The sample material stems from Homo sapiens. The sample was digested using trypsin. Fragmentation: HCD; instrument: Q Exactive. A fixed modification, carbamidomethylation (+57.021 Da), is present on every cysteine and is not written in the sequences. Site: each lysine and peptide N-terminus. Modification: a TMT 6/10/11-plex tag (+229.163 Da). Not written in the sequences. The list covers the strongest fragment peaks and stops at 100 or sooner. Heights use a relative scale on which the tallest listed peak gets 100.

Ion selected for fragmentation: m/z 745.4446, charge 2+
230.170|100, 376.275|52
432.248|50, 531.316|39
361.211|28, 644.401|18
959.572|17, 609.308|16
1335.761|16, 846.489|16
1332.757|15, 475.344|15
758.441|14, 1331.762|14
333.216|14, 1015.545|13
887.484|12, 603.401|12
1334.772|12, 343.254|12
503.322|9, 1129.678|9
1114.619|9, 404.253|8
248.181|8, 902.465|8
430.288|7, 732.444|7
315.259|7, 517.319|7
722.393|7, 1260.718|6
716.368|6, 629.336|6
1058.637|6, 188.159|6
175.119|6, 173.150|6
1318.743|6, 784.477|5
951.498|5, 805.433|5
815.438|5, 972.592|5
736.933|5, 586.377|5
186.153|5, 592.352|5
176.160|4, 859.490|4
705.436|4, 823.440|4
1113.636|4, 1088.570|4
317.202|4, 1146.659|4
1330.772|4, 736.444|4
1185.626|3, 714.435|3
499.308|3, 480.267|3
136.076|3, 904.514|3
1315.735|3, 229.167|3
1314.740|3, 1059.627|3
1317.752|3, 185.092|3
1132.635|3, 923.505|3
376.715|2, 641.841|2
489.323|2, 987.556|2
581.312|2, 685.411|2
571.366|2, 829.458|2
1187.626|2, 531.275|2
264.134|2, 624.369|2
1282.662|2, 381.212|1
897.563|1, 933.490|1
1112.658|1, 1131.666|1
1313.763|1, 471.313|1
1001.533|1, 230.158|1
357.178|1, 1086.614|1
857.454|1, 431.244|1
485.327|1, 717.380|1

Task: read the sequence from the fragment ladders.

The uncharged mass of the precursor at m/z 745.4446 (2+) is 1488.875 Da.

The y series is read from the C-terminus and starts from water plus a proton (19.018):
y1 376.275: +357.257 = K(+229.16)
y2 475.344: +99.069 = V
y3 603.401: +128.057 = Q
y4 732.444: +129.043 = E
y5 846.489: +114.045 = N
y6 959.572: +113.083 = L/I
y7 1058.637: +99.065 = V
y8 1129.678: +71.041 = A
Last y -> MH+ (whole peptide): 360.20 = M with the terminal +229.16

b ladder as read from the N-terminus, with a proton (1.007) as the base:
b1 361.211: +360.204 = M with the terminal +229.16
b2 432.248: +71.037 = A
b3 531.316: +99.068 = V
b4 644.401: +113.085 = L/I
b5 758.441: +114.040 = N
b6 887.484: +129.043 = E
b7 1015.545: +128.061 = Q
b8 1114.619: +99.074 = V
Between the last b ion and the whole peptide (MH+ - H2O): 357.25 = K(+229.16)

MAVLNEQVK, calculated mass 1488.874 Da, is the peptide that was matched. The masses do not tell L from I, so that choice is not read from the ladders.

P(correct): 99%
Ions assigned:
mz,ion
376.275,y(1)
475.344,y(2)
603.401,y(3)
732.444,y(4)
846.489,y(5)
959.572,y(6)
1058.637,y(7)
1129.678,y(8)
361.211,b(1)
432.248,b(2)
531.316,b(3)
644.401,b(4)
758.441,b(5)
887.484,b(6)
1015.545,b(7)
1114.619,b(8)
586.377,y(3)-NH3
714.435,y(4)-H2O
829.458,y(5)-NH3
1112.658,y(8)-NH3
333.216,a(1)
404.253,a(2)
503.322,a(3)
859.490,a(6)
1086.614,a(8)
736.444,parent-H2O++
736.933,parent-NH3++
357.178,LNE internal
230.170,cleaved tag